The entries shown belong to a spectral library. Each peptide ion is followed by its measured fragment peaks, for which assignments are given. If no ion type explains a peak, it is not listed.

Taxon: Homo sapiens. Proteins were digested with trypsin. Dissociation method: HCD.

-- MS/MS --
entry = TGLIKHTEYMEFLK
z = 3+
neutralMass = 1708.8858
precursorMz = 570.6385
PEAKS
110.072 [266] [immonium H]  120.081 [520] [immonium F]  129.103 [999] [y1-H2O]  130.087 [530] [y1-NH3]
131.082 [321] [a2]  136.076 [263] [immonium Y]  143.119 [143] [int. GL-CO]  147.113 [712] [y1]
159.077 [558] [b2]  171.114 [72] [int. GL]  203.104 [146] [int. TE-CO]  231.098 [110] [int. TE]
239.115 [106] [int. HT]  242.187 [205] [y2-H2O]  254.151 [82] [b3-H2O]  260.198 [350] [y2]
261.092 [175] [int. ME]  266.162 [72] [int. KH]  267.118 [134] [int. YM-CO]  272.161 [377] [b3]
277.119 [87] [int. EF]  295.112 [94] [int. YM]  357.251 [58] [a4]  367.222 [62] [b7-H2O^2+]
376.227 [80] [b7^2+]  385.246 [74] [b4]  394.164 [54] [int. TEY]  407.267 [346] [y3]
408.160 [167] [int. MEF]  424.156 [141] [int. EYM]  431.745 [63] [b8-H2O^2+]  440.751 [102] [b8^2+]
518.299 [95] [y4-H2O]  522.285 [102] [b9^2+]  536.311 [225] [y4]  536.956 [71] [y13^3+]
564.632 [80] [p-H2O^3+]  564.969 [103] [p-H2O^3+ isotope]  565.303 [124] [p-H2O^3+ 2nd isotope]  587.801 [116] [b10^2+]
590.282 [244] [y9-H2O^2+]  590.783 [273] [y9-H2O^2+ isotope]  599.287 [312] [y9^2+]  632.391 [280] [b6-H2O]
643.320 [67] [b11-H2O^2+]  650.404 [50] [b6]  652.325 [118] [b11^2+]  654.825 [92] [y10-NH3^2+]
663.336 [150] [y10^2+]  663.835 [165] [y10^2+ isotope]  667.352 [281] [y5]  710.871 [58] [y11-H2O^2+]
719.875 [152] [y11^2+]  776.419 [74] [y12^2+]  776.924 [110] [y12^2+ isotope]  795.923 [45] [y13-H2O^2+]
796.421 [50] [y13-NH3^2+]  804.929 [165] [y13^2+]  830.415 [446] [y6]  880.497 [58] [b8]
941.439 [59] [y7-H2O]  959.456 [179] [y7]  1060.504 [301] [y8]  1179.546 [121] [y9-H2O]
1197.563 [226] [y9]
Confidence in the match: 99%

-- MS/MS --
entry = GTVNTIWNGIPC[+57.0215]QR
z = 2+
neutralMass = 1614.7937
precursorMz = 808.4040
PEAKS
101.072 [48] [immonium Q]  143.118 [20] [int. GI-CO]  159.077 [44] [b2]  159.092 [33] [immonium W]
171.113 [32] [int. GI]  173.129 [15] [int. TV-CO]  175.119 [178] [y1]  186.124 [20] [int. VN-CO]
187.144 [52] [int. TI-CO]  197.129 [31] [int. TI-H2O]  198.087 [36] [int. NT-H2O]  201.124 [37] [int. TV]
214.119 [44] [int. VN]  215.139 [59] [int. TI]  216.098 [101] [int. NT]  240.135 [89] [b3-H2O]
258.145 [36] [b3]  297.156 [47] [int. TVN-H2O]  311.172 [40] [int. NTI-H2O]  315.167 [44] [int. TVN]
329.182 [16] [int. NTI]  355.161 [20] [b4-NH3]  455.226 [79] [b5-H2O]  473.235 [60] [b5]
543.233 [57] [y4-NH3]  560.262 [999] [y4]  568.310 [88] [b6-H2O]  673.347 [17] [y5]
730.367 [204] [y6]  844.409 [265] [y7]  1013.468 [41] [y8-NH3]  1030.489 [700] [y8]
1143.573 [162] [y9]  1244.621 [86] [y10]  1358.665 [49] [y11]
Confidence in the match: 99%

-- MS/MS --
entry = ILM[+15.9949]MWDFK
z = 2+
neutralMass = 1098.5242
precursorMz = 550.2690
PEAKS
120.081 [66] [immonium F]  129.102 [222] [y1-H2O]  130.086 [41] [y1-NH3]  147.113 [112] [y1]
159.092 [69] [immonium W]  199.180 [999] [a2]  227.175 [220] [b2]  261.127 [95] [int. LM[+15.9949]]
279.082 [75] [int. M[+15.9949]M]  294.181 [894] [y2]  302.114 [61] [int. WD]  374.208 [70] [b3]
409.206 [231] [y3]  580.191 [121] [int. M[+15.9949]MWD]  595.288 [293] [y4]  726.325 [504] [y5]
809.360 [587] [y6-CH4SO]  873.362 [575] [y6]  922.448 [273] [y7-CH4SO]  986.453 [264] [y7]
Confidence in the match: 99%

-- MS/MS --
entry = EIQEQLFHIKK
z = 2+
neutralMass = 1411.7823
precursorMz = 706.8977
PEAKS
110.072 [127] [immonium H]  129.102 [431] [y1-H2O]  130.087 [92] [y1-NH3]  147.113 [167] [y1]
215.139 [999] [a2]  225.123 [96] [b2-H2O]  243.133 [181] [b2]  257.196 [162] [y2-H2O]
258.109 [125] [int. QE]  275.207 [501] [y2]  353.181 [533] [b3-H2O]  379.243 [133] [int. HIK]
388.292 [170] [y3]  398.218 [147] [int. LFH]  525.350 [519] [y4]  576.831 [219] [y9-H2O^2+]
577.324 [709] [y9-NH3^2+]  585.834 [197] [y9^2+]  642.372 [168] [y10^2+]  672.417 [185] [y5]
697.896 [790] [p-H2O^2+]  785.501 [498] [y6]  1024.583 [238] [y8-H2O]  1025.501 [163] [b8]
1042.607 [599] [y8]  1153.634 [172] [y9-NH3]  1170.662 [421] [y9]
Confidence in the match: 99%

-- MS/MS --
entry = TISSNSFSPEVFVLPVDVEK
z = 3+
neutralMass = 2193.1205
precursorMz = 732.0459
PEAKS
120.081 [380] [immonium F]  147.113 [25] [y1]  185.091 [10] [int. SP]  187.144 [340] [a2]
197.128 [30] [b2-H2O]  199.107 [42] [int. PE-CO]  215.139 [112] [b2]  219.149 [97] [int. VF-CO]
227.102 [139] [int. PE]  247.144 [113] [int. VF]  258.145 [30] [y2-H2O]  276.155 [30] [y2]
289.113 [19] [int. SSN]  302.171 [35] [b3]  312.155 [146] [int. PVD]  314.133 [38] [int. SPE]
326.170 [78] [int. PEV]  343.690 [84] [y6^2+]  346.212 [24] [int. VFV]  375.223 [73] [y3]
376.146 [19] [int. SSNS]  400.232 [37] [y7^2+]  411.223 [99] [int. PVDV]  413.202 [27] [int. SPEV]
425.238 [26] [int. LPVD]  473.237 [37] [int. PEVF]  490.251 [115] [y4]  540.264 [84] [int. PVDVE]
589.321 [43] [y5]  668.359 [33] [y6-H2O]  685.391 [10] [int. PEVFVL]  685.877 [19] [y12^2+]
686.371 [999] [y6]  719.338 [30] [b7-H2O]  781.439 [21] [y7-H2O]  799.454 [466] [y7]
806.369 [78] [b8-H2O]  824.379 [52] [b8]  898.523 [242] [y8]  1032.466 [39] [b10-H2O]
1033.454 [35] [b10-NH3]  1045.595 [190] [y9]  1050.475 [127] [b10]  1131.533 [45] [b11-H2O]
1132.532 [48] [b11-H2O isotope]  1144.660 [53] [y10]  1149.538 [91] [b11]  1278.591 [21] [b12-H2O]
1296.610 [27] [b12]  1370.762 [48] [y12]  1457.786 [25] [y13]
Confidence in the match: 99%